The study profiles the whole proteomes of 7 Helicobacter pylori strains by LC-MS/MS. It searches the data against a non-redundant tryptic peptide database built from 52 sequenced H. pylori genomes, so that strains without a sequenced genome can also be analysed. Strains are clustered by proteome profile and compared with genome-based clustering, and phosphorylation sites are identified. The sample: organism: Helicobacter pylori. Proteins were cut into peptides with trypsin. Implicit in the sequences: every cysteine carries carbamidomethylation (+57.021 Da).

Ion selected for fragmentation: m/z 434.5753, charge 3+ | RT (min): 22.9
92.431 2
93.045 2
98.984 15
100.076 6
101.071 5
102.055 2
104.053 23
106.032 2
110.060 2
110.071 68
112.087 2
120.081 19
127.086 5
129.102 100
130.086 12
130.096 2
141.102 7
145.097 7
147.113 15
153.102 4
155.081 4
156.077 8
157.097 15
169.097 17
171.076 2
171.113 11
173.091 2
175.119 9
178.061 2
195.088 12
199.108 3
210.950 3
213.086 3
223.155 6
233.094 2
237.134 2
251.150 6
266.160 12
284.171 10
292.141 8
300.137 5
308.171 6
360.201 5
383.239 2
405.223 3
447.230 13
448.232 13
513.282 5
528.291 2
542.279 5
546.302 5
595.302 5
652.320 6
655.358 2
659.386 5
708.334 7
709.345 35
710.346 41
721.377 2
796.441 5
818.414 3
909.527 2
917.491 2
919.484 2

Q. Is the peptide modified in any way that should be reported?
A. No, none.

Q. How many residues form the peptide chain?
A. Residue count: 11.

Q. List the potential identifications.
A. TPGHLHLYVHK
ID confidence: near certain, 99%

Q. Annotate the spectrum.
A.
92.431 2 ?
93.045 2 ?
98.984 15 ?
100.076 6 ?
101.071 5 ?
102.055 2 ?
104.053 23 ?
106.032 2 ?
110.060 2 ?
110.071 68 immonium H
112.087 2 ?
120.081 19 ?
127.086 5 ?
129.102 100 y1-H2O
130.086 12 y1-NH3
130.096 2 ?
141.102 7 ?
145.097 7 ?
147.113 15 y1
153.102 4 ?
155.081 4 ?
156.077 8 ?
157.097 15 ?
169.097 17 ?
171.076 2 ?
171.113 11 a2
173.091 2 ?
175.119 9 ?
178.061 2 ?
195.088 12 ?
199.108 3 b2
210.950 3 ?
213.086 3 ?
223.155 6 ?
233.094 2 ?
237.134 2 ?
251.150 6 ?
266.160 12 y2-H2O
284.171 10 y2
292.141 8 PGH internal
300.137 5 ?
308.171 6 GHL internal
360.201 5 ?
383.239 2 y3
405.223 3 PGHL internal
447.230 13 ?
448.232 13 ?
513.282 5 HLYV internal
528.291 2 y4-H2O
542.279 5 PGHLH internal
546.302 5 y4
595.302 5 ?
652.320 6 ?
655.358 2 ?
659.386 5 y5
708.334 7 ?
709.345 35 ?
710.346 41 ?
721.377 2 ?
796.441 5 y6
818.414 3 ?
909.527 2 y7
917.491 2 ?
919.484 2 b8

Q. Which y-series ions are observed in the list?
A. y1, y2, y3, y4, y5, y6 and y7.

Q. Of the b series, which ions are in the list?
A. b2 and b8.